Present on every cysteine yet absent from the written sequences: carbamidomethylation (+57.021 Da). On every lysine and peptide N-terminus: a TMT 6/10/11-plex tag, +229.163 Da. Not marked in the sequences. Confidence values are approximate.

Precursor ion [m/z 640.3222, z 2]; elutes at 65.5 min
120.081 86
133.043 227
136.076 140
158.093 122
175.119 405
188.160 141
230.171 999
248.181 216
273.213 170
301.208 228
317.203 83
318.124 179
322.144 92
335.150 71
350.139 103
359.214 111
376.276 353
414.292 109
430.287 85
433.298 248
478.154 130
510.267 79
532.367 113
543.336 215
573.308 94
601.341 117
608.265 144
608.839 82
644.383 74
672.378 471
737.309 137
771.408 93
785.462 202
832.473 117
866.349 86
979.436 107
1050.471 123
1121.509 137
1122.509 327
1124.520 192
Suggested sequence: ALEELCCR, probability 0.99
Formula: C49[13C]4H91N14[15N]O17S2
Theoretical neutral mass: 1278.6263 Da
Mass error: +2.7 ppm
Matched intensity: 57%
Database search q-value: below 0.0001
Organism: Mus musculus
Precursor neutral mass: 1278.630 Da
Order not shown by the fragments: none
Fragment annotation:
133.043,C(cam) immonium
158.093,y1-NH3
175.119,y1
230.171,intact tag
273.213,a1
301.208,b1
318.124,y2-NH3
335.150,y2
414.292,b2
478.154,y3-NH3
543.336,b3
608.265,y4
644.383,a4
672.378,b4
737.309,y5
785.462,b5
866.349,y6
979.436,y7

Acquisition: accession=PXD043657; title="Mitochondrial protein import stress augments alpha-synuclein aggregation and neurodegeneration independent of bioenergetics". The specimen is from Mus musculus. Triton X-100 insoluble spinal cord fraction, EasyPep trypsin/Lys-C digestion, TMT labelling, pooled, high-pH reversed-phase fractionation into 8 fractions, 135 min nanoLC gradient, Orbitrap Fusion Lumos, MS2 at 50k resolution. Recorded for this sample: material: spinal cord, Triton X-100 insoluble fraction; extract: 0.5% Triton X-100 insoluble fraction. Proteolysis: trypsin. The experiment used Orbitrap Fusion Lumos as its mass spectrometer.